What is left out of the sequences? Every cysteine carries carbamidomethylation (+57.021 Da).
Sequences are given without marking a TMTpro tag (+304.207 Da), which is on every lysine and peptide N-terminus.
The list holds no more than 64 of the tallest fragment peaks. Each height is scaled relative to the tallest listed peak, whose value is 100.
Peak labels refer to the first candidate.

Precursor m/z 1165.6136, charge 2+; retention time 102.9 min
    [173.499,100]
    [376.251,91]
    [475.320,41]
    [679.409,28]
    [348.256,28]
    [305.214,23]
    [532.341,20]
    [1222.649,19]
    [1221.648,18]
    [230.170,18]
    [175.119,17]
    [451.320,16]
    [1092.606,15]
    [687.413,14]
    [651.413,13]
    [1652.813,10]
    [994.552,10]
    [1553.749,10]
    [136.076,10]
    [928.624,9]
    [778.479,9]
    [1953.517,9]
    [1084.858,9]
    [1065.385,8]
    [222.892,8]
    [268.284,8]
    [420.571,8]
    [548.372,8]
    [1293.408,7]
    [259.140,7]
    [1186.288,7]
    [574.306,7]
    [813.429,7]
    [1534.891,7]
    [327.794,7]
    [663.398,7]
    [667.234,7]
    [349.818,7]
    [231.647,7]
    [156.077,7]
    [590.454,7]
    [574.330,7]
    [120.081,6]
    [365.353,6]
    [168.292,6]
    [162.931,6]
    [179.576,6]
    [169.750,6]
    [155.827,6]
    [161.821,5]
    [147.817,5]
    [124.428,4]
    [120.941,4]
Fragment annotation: 175.119 y1, 574.330 y5, 687.413 y6, 1092.606 y9, 1221.648 y10, 376.251 b1, 475.320 b2, 532.341 b3, 679.409 b4, 778.479 b5, 994.552 b7, 259.140 y2-NH3, 348.256 a1, 651.413 a4, 120.081 Imm-F, 136.076 Imm-Y, 305.214 tag ion, 1222.649 y10 13C
Suggested sequence: AVGFVSEDEYLEIQGITR (99%)
Elemental formula: C98[13C]7H165N23[15N]2O34; Theoretical neutral mass: 2329.2126 Da; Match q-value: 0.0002; Protein match: Neurotrimin (Ntm, Q62718); Location: 176-193; Protein's organism: Rattus norvegicus; Stretches of unproven order: S6-E7, Y10-E12, Q14-T17

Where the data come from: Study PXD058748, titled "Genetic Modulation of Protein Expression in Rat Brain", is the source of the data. The sample comes from Rattus norvegicus. Sample conditions: material: whole brain. Proteins were cut into peptides with trypsin. Fragmentation: HCD; instrument: Orbitrap Fusion.